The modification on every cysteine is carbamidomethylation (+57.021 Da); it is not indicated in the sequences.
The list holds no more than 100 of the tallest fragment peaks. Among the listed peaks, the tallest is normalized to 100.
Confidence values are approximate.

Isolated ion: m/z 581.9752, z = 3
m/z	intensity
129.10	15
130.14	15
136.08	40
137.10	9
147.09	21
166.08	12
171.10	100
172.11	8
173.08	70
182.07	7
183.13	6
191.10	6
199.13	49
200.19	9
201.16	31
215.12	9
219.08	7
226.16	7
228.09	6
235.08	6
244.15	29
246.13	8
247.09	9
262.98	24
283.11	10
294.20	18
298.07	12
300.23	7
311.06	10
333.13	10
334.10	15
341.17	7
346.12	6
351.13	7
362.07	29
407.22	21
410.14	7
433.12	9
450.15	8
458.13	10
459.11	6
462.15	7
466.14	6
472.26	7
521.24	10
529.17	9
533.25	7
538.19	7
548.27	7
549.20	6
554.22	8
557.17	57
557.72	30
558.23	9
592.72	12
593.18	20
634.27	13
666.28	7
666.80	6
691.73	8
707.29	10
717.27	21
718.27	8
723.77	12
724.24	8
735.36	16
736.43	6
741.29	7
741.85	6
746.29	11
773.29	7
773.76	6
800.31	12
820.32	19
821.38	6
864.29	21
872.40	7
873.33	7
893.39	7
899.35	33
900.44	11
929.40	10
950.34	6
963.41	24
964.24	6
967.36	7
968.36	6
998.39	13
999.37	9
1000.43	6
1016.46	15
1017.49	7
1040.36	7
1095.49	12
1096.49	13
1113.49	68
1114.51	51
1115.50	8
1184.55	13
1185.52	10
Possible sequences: {"VVVDM[+15.9949]APSGHTLNLFK": 0.99}
Mods: oxidation on M5; Mass error: +0.7 ppm; Backbone bonds with an ion: 13 of 15; Species: Trichodesmium erythraeum; Precursor neutral mass: 1742.904 Da; Order taken from the database: G9-H10
Fragment assignments: {"a2": 171.10, "y10": 1113.49, "y10^2": 557.17, "y10 isotope": 1114.51, "b2": 199.13, "y1": 147.09, "y3": 407.22, "y2": 294.20, "y6": 735.36, "y1-18": 129.10, "y9": 1016.46, "y11": 1184.55, "y5": 634.27, "b3": 298.07, "y13^2": 723.77, "y11^2": 592.72, "y4": 521.24, "y8": 929.40, "y11 isotope": 1185.52, "y14^2": 773.29, "y9 isotope": 1017.49, "y12^2": 666.28, "y6 isotope": 736.43}

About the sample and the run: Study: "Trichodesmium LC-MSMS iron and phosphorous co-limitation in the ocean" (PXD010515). Sample organism: Trichodesmium erythraeum IMS101. The sample: strain: IMS101. The digesting enzyme was trypsin. Instrument = Orbitrap Fusion. Fragment tolerance: 0.5 m/z.